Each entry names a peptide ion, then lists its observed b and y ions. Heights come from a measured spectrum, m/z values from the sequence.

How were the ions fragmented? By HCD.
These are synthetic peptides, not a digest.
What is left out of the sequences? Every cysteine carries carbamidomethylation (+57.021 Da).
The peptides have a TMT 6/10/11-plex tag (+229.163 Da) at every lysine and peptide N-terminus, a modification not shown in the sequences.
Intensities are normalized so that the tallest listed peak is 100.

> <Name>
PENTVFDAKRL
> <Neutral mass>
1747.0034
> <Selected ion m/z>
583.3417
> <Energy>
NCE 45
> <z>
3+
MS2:
(132.10 12) = y1
(288.20 17) = y2
(323.23 4) = y3^2
(358.75 91) = y4^2
(456.27 92) = b2
(539.33 8) = y7^2
(570.31 100) = b3
(646.88 4) = y9^2
(671.36 81) = b4
(716.50 33) = y4
(730.91 11) = b9^2
(770.42 28) = b5
(831.52 11) = y5
(917.49 5) = b6
(978.59 21) = y6
(1032.52 24) = b7
(1077.66 9) = y7
(1103.56 5) = b8
(1178.71 4) = y8
(1292.75 4) = y9
(1421.80 5) = y10

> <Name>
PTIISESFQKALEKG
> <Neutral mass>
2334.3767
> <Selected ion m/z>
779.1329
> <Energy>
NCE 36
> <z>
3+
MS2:
(433.30 100) = y2
(541.35 67) = b3
(552.36 33) = y6^2
(562.34 67) = y3
(616.39 33) = y7^2
(654.44 67) = b4
(675.42 67) = y4
(733.44 67) = y9^2
(741.47 33) = b5
(746.46 100) = y5
(795.47 67) = b10^2
(830.99 67) = b11^2
(841.48 67) = y11^2
(870.51 33) = b6
(898.02 67) = y12^2
(952.05 67) = b13^2
(957.55 33) = b7

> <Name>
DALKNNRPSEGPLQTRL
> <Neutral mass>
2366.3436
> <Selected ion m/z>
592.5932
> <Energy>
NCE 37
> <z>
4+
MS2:
(345.20 38) = b1
(364.23 12) = y6^2
(389.25 12) = y3
(416.23 25) = b2
(424.26 100) = b7^3
(443.79 62) = b4^2
(500.81 38) = b5^2
(517.31 25) = y4
(528.64 50) = b10^3
(529.32 25) = b3
(547.64 88) = b11^3
(557.83 38) = b6^2
(579.99 25) = b12^3
(617.69 75) = b13^3
(630.39 12) = y5
(651.38 25) = y15^3
(660.37 62) = b14^3
(675.06 62) = y16^3
(694.06 25) = b15^3
(727.45 25) = y6
(784.47 50) = y7
(1097.59 50) = y10

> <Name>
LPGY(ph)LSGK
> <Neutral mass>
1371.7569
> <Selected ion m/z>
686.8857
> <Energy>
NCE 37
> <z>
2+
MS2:
(343.25 100) = b1
(376.28 9) = y1
(433.30 14) = y2
(440.31 2) = b2
(497.33 2) = b3
(515.76 30) = y7^2
(520.33 23) = y3
(633.41 10) = y4
(740.36 3) = b4
(853.44 2) = b5
(876.44 6) = y5
(933.46 7) = y6
(997.50 1) = b7
(1030.52 60) = y7

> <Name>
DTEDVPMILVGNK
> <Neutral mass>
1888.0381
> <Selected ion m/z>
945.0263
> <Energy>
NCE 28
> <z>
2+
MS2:
(345.20 12) = b1
(376.28 12) = y1
(446.24 5) = b2
(490.32 6) = y2
(547.34 36) = y3
(575.29 10) = b3
(646.41 21) = y4
(690.31 100) = b4
(759.49 25) = y5
(789.38 80) = b5
(872.58 5) = y6
(886.44 3) = b6
(1003.62 3) = y7
(1017.48 10) = b7
(1100.67 80) = y8
(1130.56 16) = b8
(1199.74 37) = y9
(1243.64 11) = b9
(1314.77 7) = y10
(1342.71 14) = b10
(1513.78 2) = b12
(1544.86 4) = y12

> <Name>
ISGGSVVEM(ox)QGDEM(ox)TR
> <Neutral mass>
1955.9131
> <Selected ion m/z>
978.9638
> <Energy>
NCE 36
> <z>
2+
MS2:
(175.12 35) = y1
(276.17 18) = y2
(343.25 100) = b1
(423.20 8) = y3
(430.29 41) = b2
(487.31 16) = b3
(544.33 21) = b4
(552.24 47) = y4
(631.36 44) = b5
(724.29 4) = y6
(730.43 63) = b6
(829.50 72) = b7
(852.35 5) = y7
(958.54 78) = b8
(1105.58 5) = b9
(1233.63 4) = b10
(1405.68 18) = b12
(1614.67 5) = y15

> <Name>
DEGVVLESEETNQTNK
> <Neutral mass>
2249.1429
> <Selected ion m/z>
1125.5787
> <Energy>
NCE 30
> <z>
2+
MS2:
(345.20 50) = b1
(376.28 49) = y1
(474.24 39) = b2
(490.32 31) = y2
(531.26 33) = b3
(591.37 34) = y3
(630.33 93) = b4
(719.42 21) = y4
(729.40 100) = b5
(833.47 22) = y5
(842.48 59) = b6
(934.52 29) = y6
(971.52 56) = b7
(1058.56 12) = b8
(1063.56 25) = y7
(1187.60 17) = b9
(1192.60 15) = y8
(1279.63 53) = y9
(1316.64 18) = b10
(1408.68 32) = y10
(1521.76 32) = y11
(1620.83 17) = y12
(1659.79 6) = b13
(1776.92 9) = y14

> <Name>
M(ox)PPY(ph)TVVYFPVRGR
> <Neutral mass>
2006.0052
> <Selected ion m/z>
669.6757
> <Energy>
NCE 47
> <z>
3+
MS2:
(175.12 27) = y1
(194.62 2) = y3^2
(232.14 35) = y2
(292.68 35) = y5^2
(366.22 20) = y6^2
(377.21 100) = b1
(388.24 6) = y3
(447.75 16) = y7^2
(474.26 6) = b2
(487.31 4) = y4
(497.29 11) = y8^2
(546.82 6) = y9^2
(584.36 31) = y5
(597.34 3) = y10^2
(731.43 11) = y6
(814.34 3) = b4
(894.49 12) = y7
(915.39 3) = b5
(993.56 5) = y8
(1014.46 1) = b6
(1092.63 1) = y9

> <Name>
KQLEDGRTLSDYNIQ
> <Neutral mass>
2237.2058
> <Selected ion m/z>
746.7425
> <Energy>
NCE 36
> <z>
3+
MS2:
(147.08 26) = y1
(260.16 8) = y2
(294.22 7) = b1^2
(358.25 9) = b2^2
(414.79 5) = b3^2
(479.31 9) = b4^2
(536.82 47) = b5^2
(565.33 1) = b6^2
(587.43 7) = b1
(643.39 5) = b7^2
(750.45 3) = b9^2
(793.97 4) = b10^2
(851.48 90) = b11^2
(933.01 18) = b12^2
(957.61 4) = b4
(990.03 100) = b13^2
(1046.58 3) = b14^2
(1072.64 18) = b5
(1166.58 8) = y10

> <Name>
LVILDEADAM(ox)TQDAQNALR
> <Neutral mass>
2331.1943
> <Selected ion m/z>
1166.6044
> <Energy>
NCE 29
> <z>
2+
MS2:
(175.12 22) = y1
(288.20 6) = y2
(343.25 73) = b1
(359.24 7) = y3
(442.32 100) = b2
(555.41 87) = b3
(601.34 6) = y5
(668.49 50) = b4
(672.38 91) = y6
(783.52 95) = b5
(787.41 11) = y7
(912.56 37) = b6
(915.46 16) = y8
(983.60 23) = b7
(1016.51 19) = y9
(1098.62 67) = b8
(1163.55 7) = y10
(1169.66 19) = b9
(1234.58 36) = y11
(1316.70 8) = b10
(1349.61 12) = y12
(1417.74 5) = b11
(1420.65 12) = y13
(1545.80 2) = b12
(1549.69 25) = y14
(1660.83 13) = b13
(1664.72 15) = y15
(1777.80 14) = y16
(1890.89 9) = y17
(1989.95 4) = y18

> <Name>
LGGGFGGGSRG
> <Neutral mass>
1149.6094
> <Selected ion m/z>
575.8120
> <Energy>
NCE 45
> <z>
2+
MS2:
(232.14 14) = y2
(319.17 8) = y3
(343.25 55) = b1
(376.19 6) = y4
(400.28 25) = b2
(433.22 10) = y5
(457.30 21) = b3
(490.24 18) = y6
(514.32 100) = b4
(538.30 3) = b10^2
(637.31 8) = y7
(661.39 25) = b5
(694.33 9) = y8
(718.41 22) = b6
(751.35 20) = y9
(775.43 23) = b7
(808.37 57) = y10
(832.45 19) = b8
(919.48 8) = b9

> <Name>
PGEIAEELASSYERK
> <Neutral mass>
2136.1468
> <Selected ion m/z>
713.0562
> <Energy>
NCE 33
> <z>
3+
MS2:
(266.69 71) = y2^2
(331.21 6) = y3^2
(376.28 64) = y1
(456.26 8) = y5^2
(499.78 8) = y6^2
(513.29 44) = b3
(532.38 8) = y2
(535.30 16) = y7^2
(591.84 74) = y8^2
(626.37 41) = b4
(656.36 49) = y9^2
(697.41 36) = b5
(720.88 13) = y10^2
(756.40 34) = y11^2
(812.94 53) = y12^2
(824.48 10) = y4
(826.45 40) = b6
(877.46 15) = y13^2
(881.45 14) = b14^2
(905.97 17) = y14^2
(955.49 100) = b7
(998.55 8) = y6
(1068.58 10) = b8
(1069.58 15) = y7
(1605.78 6) = b13

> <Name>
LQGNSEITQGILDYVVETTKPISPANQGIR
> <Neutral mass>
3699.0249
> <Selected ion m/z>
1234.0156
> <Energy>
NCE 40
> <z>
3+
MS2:
(175.12 16) = y1
(288.20 2) = y2
(343.25 29) = b1
(345.22 3) = y3
(471.31 21) = b2
(473.28 3) = y4
(528.33 5) = b3
(587.33 3) = y5
(642.38 21) = b4
(658.36 3) = y6
(705.42 6) = y11^2
(729.41 15) = b5
(755.42 26) = y7
(755.95 5) = y12^2
(806.47 11) = y13^2
(842.45 25) = y8
(858.45 71) = b6
(870.99 5) = y14^2
(920.53 5) = y15^2
(955.53 8) = y9
(970.06 3) = y16^2
(971.54 47) = b7
(1051.59 12) = y17^2
(1052.58 100) = y10
(1072.58 28) = b8
(1165.65 5) = y19^2
(1200.64 17) = b9
(1257.66 31) = b10
(1324.73 5) = b20^2
(1370.75 11) = b11
(1409.84 14) = y11
(1483.83 4) = b12
(1510.89 11) = y12
(1598.86 14) = b13
(1611.94 18) = y13
(1740.98 14) = y14
(1761.92 3) = b14
(1840.05 13) = y15
(1939.12 4) = y16